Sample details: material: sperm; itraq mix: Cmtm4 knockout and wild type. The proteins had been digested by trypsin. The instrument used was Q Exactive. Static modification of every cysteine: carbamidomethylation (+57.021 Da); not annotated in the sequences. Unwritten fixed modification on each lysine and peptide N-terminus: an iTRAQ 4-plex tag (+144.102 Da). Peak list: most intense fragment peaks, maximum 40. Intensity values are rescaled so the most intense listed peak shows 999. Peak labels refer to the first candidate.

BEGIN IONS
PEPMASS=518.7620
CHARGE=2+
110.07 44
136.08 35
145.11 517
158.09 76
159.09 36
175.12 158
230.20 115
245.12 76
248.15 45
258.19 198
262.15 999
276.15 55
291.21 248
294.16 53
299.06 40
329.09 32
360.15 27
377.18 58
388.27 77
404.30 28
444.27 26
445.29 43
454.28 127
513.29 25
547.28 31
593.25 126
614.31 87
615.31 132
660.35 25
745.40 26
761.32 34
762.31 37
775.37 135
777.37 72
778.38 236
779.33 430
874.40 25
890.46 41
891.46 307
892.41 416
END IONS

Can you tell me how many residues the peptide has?
7 residues in total.

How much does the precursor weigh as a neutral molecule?
With 1.00728 as the proton mass, (m/z − 1.00728) × 2 = 1035.509 Da.

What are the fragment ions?
| m/z | ion |
|---|---|
| 145.11 | cleaved tag |
| 158.09 | y_1-NH3 |
| 159.09 | W immonium |
| 175.12 | y_1 |
| 230.20 | a_1 |
| 245.12 | y_2-NH3 |
| 258.19 | b_1 |
| 262.15 | y_2 |
| 360.15 | y_3-NH3 |
| 377.18 | y_3 |
| 444.27 | b_2 |
| 513.29 | b_3-H2O |
| 593.25 | y_5 |
| 660.35 | b_4 |
| 761.32 | y_6-H2O |
| 762.31 | y_6-NH3 |
| 775.37 | b_5 |
| 779.33 | y_6 |

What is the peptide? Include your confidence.
IWSEDSR
Estimated confidence: 0.99

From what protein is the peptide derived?
Dynein axonemal intermediate chain 2 (Dnai2, A2AC93), residues 390 to 396.

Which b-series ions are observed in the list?
b1, b2, b4 and b5.

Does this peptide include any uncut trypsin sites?
The peptide contains none.

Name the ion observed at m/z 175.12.
The signal at m/z 175.12 corresponds to y_1, namely the last residue (R), charge 1+.